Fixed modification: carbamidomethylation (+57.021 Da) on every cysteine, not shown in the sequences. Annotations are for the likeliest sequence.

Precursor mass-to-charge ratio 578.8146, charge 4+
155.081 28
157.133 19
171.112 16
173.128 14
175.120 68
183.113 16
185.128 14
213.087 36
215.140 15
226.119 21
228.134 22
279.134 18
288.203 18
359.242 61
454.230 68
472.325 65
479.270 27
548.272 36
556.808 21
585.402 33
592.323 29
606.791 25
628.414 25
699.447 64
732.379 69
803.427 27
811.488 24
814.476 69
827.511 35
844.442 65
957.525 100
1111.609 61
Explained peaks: 157.133 a2, 185.128 b2, 226.119 PGA internal, 454.230 PGALD internal, 479.270 b10^2+, 548.272 y5, 556.808 y11-H2O^2+, 592.323 y12-H2O^2+, 732.379 y7, 803.427 y8, 844.442 b9, 957.525 b10, 1111.609 b12
Putative IDs:
1) LAHAHVSAGLPGALDVAALSDAQK - probable, 90%
Elemental formula: C101H166N30O32
Share of listed intensity explained: 46%
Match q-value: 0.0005
Protein: Leucine--tRNA ligase (leuS, Q9HX33)
Species: Pseudomonas aeruginosa
Measured neutral mass: 2311.229 Da
Order taken from the database: L1-A2, H3-G9, P11-G12, A13-V16, A18-L19, S20-K24
Likely co-fragmented peptide: ETVQNLIALR (2+, m/z 578.84): 175.120 y1, 288.203 y2, 359.242 y3, 472.325 y4, 699.447 y6, 827.511 y7

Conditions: The specimen is from Pseudomonas aeruginosa PAO1. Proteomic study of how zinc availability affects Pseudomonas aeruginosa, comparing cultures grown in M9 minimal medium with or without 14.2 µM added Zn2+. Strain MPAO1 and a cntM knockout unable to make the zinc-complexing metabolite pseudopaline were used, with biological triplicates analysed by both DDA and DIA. Experimental condition: material: cells; medium: M9 minimal medium; time: 16 h (mid-log phase). Enzyme: trypsin. Spectrometer: Q Exactive.